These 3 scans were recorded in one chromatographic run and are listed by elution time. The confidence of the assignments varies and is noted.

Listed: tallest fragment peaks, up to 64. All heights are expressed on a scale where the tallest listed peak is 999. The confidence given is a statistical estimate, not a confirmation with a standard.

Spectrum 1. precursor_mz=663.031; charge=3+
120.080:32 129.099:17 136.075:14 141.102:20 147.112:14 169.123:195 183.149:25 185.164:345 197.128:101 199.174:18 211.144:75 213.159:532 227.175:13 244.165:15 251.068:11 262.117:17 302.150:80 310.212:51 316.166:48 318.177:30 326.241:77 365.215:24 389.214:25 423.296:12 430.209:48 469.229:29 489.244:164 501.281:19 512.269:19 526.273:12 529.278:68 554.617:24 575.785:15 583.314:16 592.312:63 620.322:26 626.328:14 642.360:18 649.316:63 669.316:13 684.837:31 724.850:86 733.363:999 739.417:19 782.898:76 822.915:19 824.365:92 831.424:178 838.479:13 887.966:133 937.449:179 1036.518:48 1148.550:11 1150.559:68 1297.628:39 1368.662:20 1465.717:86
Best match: VILPVPAFNVIN[Ammonia-loss]GGSHAGNK - 70%
Marked peaks: 733.363 y15++ | 213.159 b2 | 185.164 a2 | 937.449 y10 | 831.424 y17++ | 887.966 y18++ | 197.128 int PV | 824.365 y9 | 724.850 y15-NH3++ | 1465.717 y15 | 326.241 b3 | 782.898 y16++ | 211.144 int LP | 1150.559 y12 | 529.278 int PAFNV | 592.312 y18+++ | 649.316 y13++ | 310.212 int LPV | 1036.518 y11 | 316.166 int PAF | 430.209 int PAFN | 1297.628 y13 | 120.080 immonium F | 684.837 y14++ | 318.177 y3 | 469.229 y10++ | 389.214 y4 | 183.149 int LP-CO | 365.215 int PVPA | 554.617 y17+++ | 1368.662 y14 | 822.915 y17-NH3++ | 642.360 int PAFNVI | 262.117 int FN | 575.785 y12++ | 147.112 y1 | 626.328 int PVPAFN | 227.175 int IL | 423.296 b4 | 526.273 y5

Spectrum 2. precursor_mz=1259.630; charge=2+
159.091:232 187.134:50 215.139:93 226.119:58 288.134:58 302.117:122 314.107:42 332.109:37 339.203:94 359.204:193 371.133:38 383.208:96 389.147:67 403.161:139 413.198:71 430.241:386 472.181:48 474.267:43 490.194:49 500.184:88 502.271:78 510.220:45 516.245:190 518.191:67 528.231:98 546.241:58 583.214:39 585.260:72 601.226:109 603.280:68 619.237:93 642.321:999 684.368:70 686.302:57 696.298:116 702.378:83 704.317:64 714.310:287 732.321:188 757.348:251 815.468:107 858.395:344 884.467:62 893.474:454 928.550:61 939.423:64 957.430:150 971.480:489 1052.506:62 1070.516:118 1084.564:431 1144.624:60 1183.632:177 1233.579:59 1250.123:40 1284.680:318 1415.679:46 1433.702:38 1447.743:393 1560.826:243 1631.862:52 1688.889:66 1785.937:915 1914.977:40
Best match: LTWDSEPGALYTVILTDPDAPSR via the M+1 peak - 99%
Marked peaks: 642.321 y6 | 1785.937 y17 | 971.480 y9 | 893.474 y17++ | 1084.564 y10 | 1447.743 y13 | 430.241 y4 | 858.395 y8 | 1284.680 y12 | 714.310 b6-H2O | 757.348 y7 | 1560.826 y14 | 159.091 immonium W | 359.204 y3 | 516.245 b4 | 732.321 b6 | 1183.632 y11 | 957.430 b9 | 403.161 int TWD | 1070.516 b10 | 383.208 b3-H2O | 339.203 int PGAL | 215.139 b2 | 603.280 b5 | 518.191 int WDSE | 389.147 int WDS | 1688.889 y16 | 939.423 b9-H2O | 884.467 y17-H2O++ | 1052.506 b10-H2O | 1233.579 b11 | 226.119 int PGA | 288.134 int TW | 1631.862 y15 | 490.194 int TWDS | 1415.679 b13-H2O | 1914.977 y18 | 1250.123 precursor-H2O++ | 1433.702 b13 | 371.133 int WDS-H2O | 332.109 int DSE

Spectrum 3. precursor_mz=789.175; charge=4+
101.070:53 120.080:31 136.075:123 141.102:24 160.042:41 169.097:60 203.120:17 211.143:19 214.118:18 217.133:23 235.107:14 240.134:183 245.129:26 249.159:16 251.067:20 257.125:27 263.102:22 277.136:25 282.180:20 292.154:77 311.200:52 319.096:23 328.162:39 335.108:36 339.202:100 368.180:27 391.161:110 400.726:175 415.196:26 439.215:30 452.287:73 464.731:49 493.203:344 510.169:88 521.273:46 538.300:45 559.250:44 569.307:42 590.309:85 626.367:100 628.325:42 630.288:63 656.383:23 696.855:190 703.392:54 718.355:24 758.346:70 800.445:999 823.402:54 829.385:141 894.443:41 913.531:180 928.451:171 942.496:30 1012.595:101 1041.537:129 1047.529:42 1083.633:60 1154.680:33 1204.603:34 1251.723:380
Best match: FDQPAAGAAVLYQGANAAALPAAVLPLGNMIR via the M+2 peak - 99%
Marked peaks: 800.445 y7 | 1251.723 y12 | 240.134 int PAA | 913.531 y8 | 400.726 y7++ | 928.451 b10 | 829.385 b9 | 1041.537 b11 | 136.075 immonium Y | 391.161 b3 | 1012.595 y9 | 626.367 y12++ | 339.202 int PAAV | 590.309 y5 | 452.287 int PAAVL | 758.346 b8 | 630.288 b6 | 1083.633 y10 | 169.097 int PA | 703.392 y6 | 101.070 immonium Q | 559.250 b5 | 328.162 int ANAA | 1204.603 b12 | 1154.680 y11 | 120.080 immonium F | 257.125 int QGA | 141.102 int PA-CO | 263.102 b2 | 282.180 int ALP | 211.143 int LP | 214.118 int AAA | 235.107 a2

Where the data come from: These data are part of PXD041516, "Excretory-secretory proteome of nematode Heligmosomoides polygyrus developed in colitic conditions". Derived from Heligmosomoides polygyrus bakeri. The sample: material: excretory-secretory products; time: L4 stage (6 days post infection). The protein sample was treated with trypsin for digestion. Instrument = LTQ Orbitrap Elite.